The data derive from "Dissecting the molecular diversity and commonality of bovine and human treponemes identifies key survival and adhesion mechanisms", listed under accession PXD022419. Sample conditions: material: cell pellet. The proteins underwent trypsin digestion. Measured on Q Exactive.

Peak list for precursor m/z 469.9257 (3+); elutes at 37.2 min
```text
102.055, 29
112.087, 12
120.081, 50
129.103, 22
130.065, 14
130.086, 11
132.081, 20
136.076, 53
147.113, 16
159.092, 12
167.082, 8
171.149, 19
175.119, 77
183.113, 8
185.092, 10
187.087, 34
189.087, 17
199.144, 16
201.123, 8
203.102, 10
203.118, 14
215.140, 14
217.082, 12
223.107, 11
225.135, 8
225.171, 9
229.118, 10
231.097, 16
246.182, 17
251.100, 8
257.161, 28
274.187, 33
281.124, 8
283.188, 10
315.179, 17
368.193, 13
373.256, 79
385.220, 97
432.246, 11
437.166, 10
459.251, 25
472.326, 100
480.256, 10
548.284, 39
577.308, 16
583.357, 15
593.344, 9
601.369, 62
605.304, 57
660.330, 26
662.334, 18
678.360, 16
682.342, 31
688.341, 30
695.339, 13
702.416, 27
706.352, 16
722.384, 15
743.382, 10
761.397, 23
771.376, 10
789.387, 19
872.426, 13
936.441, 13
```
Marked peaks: y1+ = 175.119; y2+ = 274.187; y3+ = 373.256; y4+ = 472.326; y5+ = 601.369; y6+ = 702.416; b3+ = 385.220; b4+ = 548.284; b5+ = 605.304; b6+ = 706.352; b8+ = 936.441; y2-NH3+ = 257.161; y5-H2O+ = 583.357; b3-NH3+ = 368.193; b6-H2O+ = 688.341; b7-H2O+ = 789.387; a5+ = 577.308; a6+ = 678.360; internal-VV-CO = 171.149; internal-TT-H2O = 185.092; internal-VV = 199.144; internal-ID-CO = 201.123; internal-TT = 203.102; internal-ID = 229.118; internal-TE = 231.097; internal-DYGT = 437.166; imm E = 102.055; imm R-NH3 = 112.087; imm Y = 136.076
ID: RIDYGTTEVVVR
Reliability: 0.99
Also possible: none in contention
Elemental formula: C61H102N18O20; Monoisotopic mass: 1406.7518 Da; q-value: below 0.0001; From protein: Citrate lyase subunit beta (citE, A0A0B7GXI8); Observed mass: 1406.755 Da; Residues whose order the peaks leave open: R1-D3